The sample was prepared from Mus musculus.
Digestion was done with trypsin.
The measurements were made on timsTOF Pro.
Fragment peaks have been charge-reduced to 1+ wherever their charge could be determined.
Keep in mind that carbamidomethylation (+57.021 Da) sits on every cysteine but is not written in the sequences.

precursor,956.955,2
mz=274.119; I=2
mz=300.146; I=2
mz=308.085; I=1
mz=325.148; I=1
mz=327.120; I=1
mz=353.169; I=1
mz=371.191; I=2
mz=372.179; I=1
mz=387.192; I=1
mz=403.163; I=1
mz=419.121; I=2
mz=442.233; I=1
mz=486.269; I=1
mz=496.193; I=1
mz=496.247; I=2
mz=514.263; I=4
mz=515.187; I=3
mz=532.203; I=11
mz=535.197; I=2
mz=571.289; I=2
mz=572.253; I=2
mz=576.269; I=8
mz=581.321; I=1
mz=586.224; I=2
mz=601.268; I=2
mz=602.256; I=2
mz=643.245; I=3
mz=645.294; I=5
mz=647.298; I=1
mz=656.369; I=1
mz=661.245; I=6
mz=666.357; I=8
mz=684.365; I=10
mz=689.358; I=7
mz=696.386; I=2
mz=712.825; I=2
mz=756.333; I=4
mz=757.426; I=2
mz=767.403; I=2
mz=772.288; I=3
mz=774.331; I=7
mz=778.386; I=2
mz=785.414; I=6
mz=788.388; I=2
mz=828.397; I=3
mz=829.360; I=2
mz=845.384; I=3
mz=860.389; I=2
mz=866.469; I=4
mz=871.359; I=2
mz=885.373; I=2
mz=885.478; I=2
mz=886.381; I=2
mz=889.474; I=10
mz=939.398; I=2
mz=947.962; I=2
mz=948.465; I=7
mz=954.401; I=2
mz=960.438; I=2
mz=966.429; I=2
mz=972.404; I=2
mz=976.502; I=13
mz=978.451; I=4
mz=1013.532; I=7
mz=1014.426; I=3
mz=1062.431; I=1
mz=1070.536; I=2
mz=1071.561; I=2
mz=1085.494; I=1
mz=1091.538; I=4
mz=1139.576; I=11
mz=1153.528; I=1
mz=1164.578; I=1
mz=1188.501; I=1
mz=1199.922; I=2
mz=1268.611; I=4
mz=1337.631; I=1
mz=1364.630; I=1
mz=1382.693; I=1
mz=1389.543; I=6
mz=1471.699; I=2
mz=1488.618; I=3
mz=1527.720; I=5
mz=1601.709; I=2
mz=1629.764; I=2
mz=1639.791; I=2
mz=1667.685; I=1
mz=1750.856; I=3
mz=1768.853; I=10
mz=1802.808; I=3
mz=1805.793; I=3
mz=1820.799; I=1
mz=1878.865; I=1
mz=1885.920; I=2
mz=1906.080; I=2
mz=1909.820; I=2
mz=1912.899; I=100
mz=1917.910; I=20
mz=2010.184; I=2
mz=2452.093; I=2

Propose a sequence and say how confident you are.
LCEELEYSSLLDQASR
Confidence: 0.99

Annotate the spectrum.
576.269 y5+
689.358 y6+
889.474 y8+
976.502 y9+
1139.576 y10+
1268.611 y11+
1639.791 y14+
274.119 b2+
403.163 b3+
532.203 b4+
645.294 b5+
774.331 b6+
1337.631 b11+
785.414 y7-NH3+
756.333 b6-H2O+
947.962 parent-H2O++
1912.899 parent+
372.179 internal-EEL
419.121 internal-CEE

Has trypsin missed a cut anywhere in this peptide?
Missed sites: 0.

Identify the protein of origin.
Oxysterol-binding protein (Osbpl7, A2A716), residues 505 to 520.

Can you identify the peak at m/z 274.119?
For m/z 274.119, the assignment is b2+: the first 2 residues (LC), charge 1+.